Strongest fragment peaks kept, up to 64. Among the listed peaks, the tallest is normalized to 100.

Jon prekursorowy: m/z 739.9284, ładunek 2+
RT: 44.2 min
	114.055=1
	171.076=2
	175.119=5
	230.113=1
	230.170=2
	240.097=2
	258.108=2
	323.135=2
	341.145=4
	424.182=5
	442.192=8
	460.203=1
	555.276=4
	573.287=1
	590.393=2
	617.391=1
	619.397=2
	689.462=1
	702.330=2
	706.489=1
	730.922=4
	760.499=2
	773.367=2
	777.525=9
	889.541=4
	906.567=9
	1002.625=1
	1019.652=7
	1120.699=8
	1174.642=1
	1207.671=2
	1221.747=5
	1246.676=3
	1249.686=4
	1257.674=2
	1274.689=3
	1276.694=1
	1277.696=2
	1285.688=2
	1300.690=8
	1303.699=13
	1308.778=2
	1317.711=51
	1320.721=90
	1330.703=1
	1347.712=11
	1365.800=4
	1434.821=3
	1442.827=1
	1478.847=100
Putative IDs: {"(ac)-AGSTTIEAVK(tmtpro)R": 0.99}
Modifications: acetylation on the N-terminus and a TMTpro tag on K10
Error: -0.2 ppm
Cleavages seen: 9 of 10
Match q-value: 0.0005
Fragment annotation:
	114.055=1 = b1+
	171.076=2 = b2+
	175.119=5 = y1+
	230.113=1 = a3+
	230.170=2 = unknown
	240.097=2 = b3-H2O+
	258.108=2 = b3+
	323.135=2 = unknown
	341.145=4 = b4-H2O+
	424.182=5 = unknown
	442.192=8 = b5-H2O+
	460.203=1 = b5+
	555.276=4 = b6-H2O+
	573.287=1 = b6+
	590.393=2 = y2-NH3+
	617.391=1 = unknown
	619.397=2 = unknown
	689.462=1 = y3-NH3+
	702.330=2 = b7+
	706.489=1 = y3+
	730.922=4 = parent-H2O++
	760.499=2 = y4-NH3+
	773.367=2 = b8+
	777.525=9 = y4+
	889.541=4 = y5-NH3+
	906.567=9 = y5+
	1002.625=1 = y6-NH3+
	1019.652=7 = y6+
	1120.699=8 = y7+
	1174.642=1 = unknown
	1207.671=2 = unknown
	1221.747=5 = y8+
	1246.676=3 = unknown
	1249.686=4 = unknown
	1257.674=2 = unknown
	1274.689=3 = unknown
	1276.694=1 = unknown
	1277.696=2 = unknown
	1285.688=2 = unknown
	1300.690=8 = unknown
	1303.699=13 = unknown
	1308.778=2 = y9+
	1317.711=51 = unknown
	1320.721=90 = unknown
	1330.703=1 = unknown
	1347.712=11 = unknown
	1365.800=4 = y10+
	1434.821=3 = unknown
	1442.827=1 = unknown
	1478.847=100 = parent+

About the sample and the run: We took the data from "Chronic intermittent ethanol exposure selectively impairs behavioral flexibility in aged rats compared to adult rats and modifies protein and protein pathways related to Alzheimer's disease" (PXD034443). Source organism: Rattus norvegicus. Sample details: material: hippocampus; time: aged (70 weeks old at start); tmt mix: ethanol gavage and water gavage rats; fraction: 19. The digestion used trypsin. Tandem mass spectra were obtained on Q Exactive HF.